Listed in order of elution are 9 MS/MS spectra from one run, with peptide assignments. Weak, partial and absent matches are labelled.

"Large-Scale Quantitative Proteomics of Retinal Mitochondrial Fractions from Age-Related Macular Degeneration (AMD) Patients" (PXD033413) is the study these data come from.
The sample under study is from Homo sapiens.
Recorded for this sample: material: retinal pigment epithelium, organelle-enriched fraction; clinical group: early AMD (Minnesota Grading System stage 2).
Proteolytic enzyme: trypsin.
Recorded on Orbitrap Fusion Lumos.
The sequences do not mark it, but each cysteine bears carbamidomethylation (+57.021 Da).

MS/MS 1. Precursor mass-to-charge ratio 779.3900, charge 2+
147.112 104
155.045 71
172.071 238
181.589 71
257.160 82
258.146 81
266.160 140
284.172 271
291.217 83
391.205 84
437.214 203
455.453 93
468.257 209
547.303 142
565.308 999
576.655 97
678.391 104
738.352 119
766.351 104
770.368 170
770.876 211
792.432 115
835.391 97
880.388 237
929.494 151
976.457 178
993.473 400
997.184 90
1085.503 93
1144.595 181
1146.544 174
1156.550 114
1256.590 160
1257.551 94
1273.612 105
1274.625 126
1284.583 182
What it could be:
- GNIETNHNLPPSHK: 0.99
Matched intensity: 72% | Protein: Isocitrate dehydrogenase [NAD] subunit gamma, mitochondrial (IDH3G, P51553) | Residues whose order the peaks leave open: G1-N2, T5-N6, P11-S12
Ion assignments: y1 = 147.112 | b2-NH3 = 155.045 | b2 = 172.071 | a3 = 257.160 | y2-H2O = 266.160 | y2 = 284.172 | y4 = 468.257 | y5-H2O = 547.303 | y5 = 565.308 | y6 = 678.391 | a7 = 738.352 | b7 = 766.351 | prec-NH3(2+) = 770.876 | y7 = 792.432 | b8 = 880.388 | y8 = 929.494 | b9-NH3 = 976.457 | b9 = 993.473 | y10 = 1144.595 | b12-H2O = 1256.590 | y11 = 1273.612 | b12 = 1274.625

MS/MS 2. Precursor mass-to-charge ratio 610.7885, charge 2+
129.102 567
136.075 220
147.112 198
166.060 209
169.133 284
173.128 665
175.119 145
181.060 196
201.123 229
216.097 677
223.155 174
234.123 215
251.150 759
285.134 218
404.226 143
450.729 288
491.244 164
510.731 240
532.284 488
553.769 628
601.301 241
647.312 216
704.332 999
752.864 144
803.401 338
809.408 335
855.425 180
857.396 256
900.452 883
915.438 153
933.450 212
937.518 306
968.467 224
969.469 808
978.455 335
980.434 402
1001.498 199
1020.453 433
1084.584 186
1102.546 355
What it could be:
- TVYAQMHNEK: 0.90
Matched intensity: 20% | Protein: VPS10 domain-containing receptor SorCS2 (SORCS2, Q96PQ0) | Residues whose order the peaks leave open: T1-V2, A4-E9
Ion assignments: y1-H2O = 129.102 | imm Y = 136.075 | y1 = 147.112 | a2 = 173.128 | b2 = 201.123 | y8(2+) = 510.731 | y7 = 857.396 | y8 = 1020.453

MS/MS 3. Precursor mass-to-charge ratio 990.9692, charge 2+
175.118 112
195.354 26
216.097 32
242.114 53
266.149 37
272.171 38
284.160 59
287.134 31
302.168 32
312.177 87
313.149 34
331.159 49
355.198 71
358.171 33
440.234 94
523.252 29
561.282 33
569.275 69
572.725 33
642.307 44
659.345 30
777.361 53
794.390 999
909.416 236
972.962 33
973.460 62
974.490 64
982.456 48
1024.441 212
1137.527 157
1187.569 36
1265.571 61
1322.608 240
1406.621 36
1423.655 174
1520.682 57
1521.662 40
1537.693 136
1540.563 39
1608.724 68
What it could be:
- LSTAANTGQIDDPQEQHR: 0.99
Matched intensity: 84% | Protein: Solute carrier family 41 member 3 (SLC41A3, Q96GZ6) | Residues whose order the peaks leave open: L1-T3, P13-Q14
Ion assignments: y1 = 175.118 | internal NT = 216.097 | b3-H2O = 284.160 | internal ANT = 287.134 | b3 = 302.168 | y2 = 312.177 | internal STAA = 331.159 | b4-H2O = 355.198 | internal TAAN = 358.171 | y3 = 440.234 | y4 = 569.275 | b7-NH3 = 642.307 | y6-NH3 = 777.361 | y6 = 794.390 | y7 = 909.416 | prec-NH3(2+) = 982.456 | y8 = 1024.441 | y9 = 1137.527 | y10 = 1265.571 | y11 = 1322.608 | y12-NH3 = 1406.621 | y12 = 1423.655 | y13-NH3 = 1520.682 | y13 = 1537.693 | y14 = 1608.724

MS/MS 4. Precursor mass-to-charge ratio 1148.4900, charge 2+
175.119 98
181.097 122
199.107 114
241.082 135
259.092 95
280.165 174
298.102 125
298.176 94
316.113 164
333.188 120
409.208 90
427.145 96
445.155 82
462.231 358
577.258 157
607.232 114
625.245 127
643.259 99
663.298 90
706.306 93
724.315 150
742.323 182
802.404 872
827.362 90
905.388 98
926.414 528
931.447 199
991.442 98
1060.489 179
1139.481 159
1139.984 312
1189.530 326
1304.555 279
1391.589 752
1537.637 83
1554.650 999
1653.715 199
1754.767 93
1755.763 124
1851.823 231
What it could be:
- EGEEPTVYSDEEEPKDESAR: 0.98
Matched intensity: 95% | Protein: Membrane-associated progesterone receptor component 1 (PGRMC1, O00264) | Residues whose order the peaks leave open: E1-E3, P14-K15, S18-A19
Ion assignments: y1 = 175.119 | internal PT-H2O = 181.097 | internal PT = 199.107 | internal EE-H2O = 241.082 | internal EE = 259.092 | internal PTV-H2O = 280.165 | b3-H2O = 298.102 | internal PTV = 298.176 | b3 = 316.113 | y3 = 333.188 | b4-H2O = 427.145 | b4 = 445.155 | y4 = 462.231 | y5 = 577.258 | b6-H2O = 625.245 | b6 = 643.259 | internal PTVYSD = 663.298 | b7-H2O = 724.315 | b7 = 742.323 | y7 = 802.404 | y14(2+) = 827.362 | b8 = 905.388 | y16(2+) = 926.414 | y8 = 931.447 | y9 = 1060.489 | prec-H2O(2+) = 1139.481 | prec-NH3(2+) = 1139.984 | y10 = 1189.530 | y11 = 1304.555 | y12 = 1391.589 | y13-NH3 = 1537.637 | y13 = 1554.650 | y14 = 1653.715 | y15 = 1754.767 | y15 M+1 = 1755.763 | y16 = 1851.823

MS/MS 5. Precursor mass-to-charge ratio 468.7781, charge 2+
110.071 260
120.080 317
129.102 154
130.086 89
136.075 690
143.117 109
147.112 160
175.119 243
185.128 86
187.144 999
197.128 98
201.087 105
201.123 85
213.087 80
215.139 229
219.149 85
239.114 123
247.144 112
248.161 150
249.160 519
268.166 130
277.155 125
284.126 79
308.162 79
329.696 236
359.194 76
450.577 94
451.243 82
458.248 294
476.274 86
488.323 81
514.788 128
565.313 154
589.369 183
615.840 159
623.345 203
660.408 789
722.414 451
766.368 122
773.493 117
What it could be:
- YLATLTVR: 0.99
Matched intensity: 33% | Protein: Interleukin-6 receptor subunit beta (IL6ST, P40189) | Residues whose order the peaks leave open: L5-V7
Ion assignments: imm Y = 136.075 | y1 = 175.119 | a2 = 249.160 | b2 = 277.155 | y4 = 488.323 | y5 = 589.369 | y6 = 660.408 | y7 = 773.493

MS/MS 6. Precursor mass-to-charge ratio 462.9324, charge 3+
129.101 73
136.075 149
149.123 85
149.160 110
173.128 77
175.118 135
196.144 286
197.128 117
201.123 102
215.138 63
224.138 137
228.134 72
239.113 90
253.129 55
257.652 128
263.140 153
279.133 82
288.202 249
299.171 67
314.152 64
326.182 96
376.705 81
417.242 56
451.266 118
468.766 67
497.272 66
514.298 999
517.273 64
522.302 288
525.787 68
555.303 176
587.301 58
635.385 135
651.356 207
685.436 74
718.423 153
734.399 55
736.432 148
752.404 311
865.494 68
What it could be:
- LHSLALHFRHR: 0.90
Matched intensity: 22% | Protein: FERM domain-containing protein 4A (FRMD4A, Q9P2Q2) | Residues whose order the peaks leave open: L1-L4, H7-H10
Ion assignments: y1 = 175.118 | y5(2+) = 376.705 | b4 = 451.266 | y7(2+) = 468.766 | b5 = 522.302 | b6 = 635.385 | y5 = 752.404 | y6 = 865.494

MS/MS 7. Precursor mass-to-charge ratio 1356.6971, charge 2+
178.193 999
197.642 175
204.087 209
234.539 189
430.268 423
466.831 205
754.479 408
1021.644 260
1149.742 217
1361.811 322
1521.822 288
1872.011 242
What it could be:
- SNPSEVVEFTTCPDKPGIPVKPSVK: 0.90
Matched intensity: 49% | Protein: Fibronectin type-III domain-containing protein 3A (FNDC3A, Q9Y2H6) | Residues whose order the peaks leave open: S1-T11, P13-D14, P16-I18, P19-K21, P22-K25
Ion assignments: y4 = 430.268 | y7 = 754.479 | y10 = 1021.644 | y11 = 1149.742 | y13 = 1361.811 | y14 = 1521.822

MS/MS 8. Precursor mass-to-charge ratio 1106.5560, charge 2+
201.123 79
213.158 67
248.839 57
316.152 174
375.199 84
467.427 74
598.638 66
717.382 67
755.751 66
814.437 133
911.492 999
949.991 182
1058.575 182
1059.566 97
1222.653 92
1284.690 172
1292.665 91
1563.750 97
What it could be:
- SLDITTSTTAYFPPGATLNNK: 0.90
Matched intensity: 69% | Protein: DnaJ homolog subfamily C member 10 (DNAJC10, Q8IXB1) | Residues whose order the peaks leave open: S1-L2, I4-T9, A10-Y11, G15-L18, N19-K21
Ion assignments: b2 = 201.123 | b3 = 316.152 | y3 = 375.199 | y7 = 717.382 | y8 = 814.437 | y9 = 911.492 | y10 = 1058.575 | y12 = 1292.665 | y15-H2O = 1563.750

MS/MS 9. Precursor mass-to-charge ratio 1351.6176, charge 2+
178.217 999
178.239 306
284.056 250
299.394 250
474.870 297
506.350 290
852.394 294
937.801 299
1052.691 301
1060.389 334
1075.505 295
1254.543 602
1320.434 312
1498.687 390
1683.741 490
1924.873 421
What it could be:
- VNWQSYLQGQMISAEDCEFIQR: 0.60
- anything else: 0.40
Ion assignments: y6 = 852.394 | y10 = 1254.543 | y12 = 1498.687 | y14 = 1683.741 | y16 = 1924.873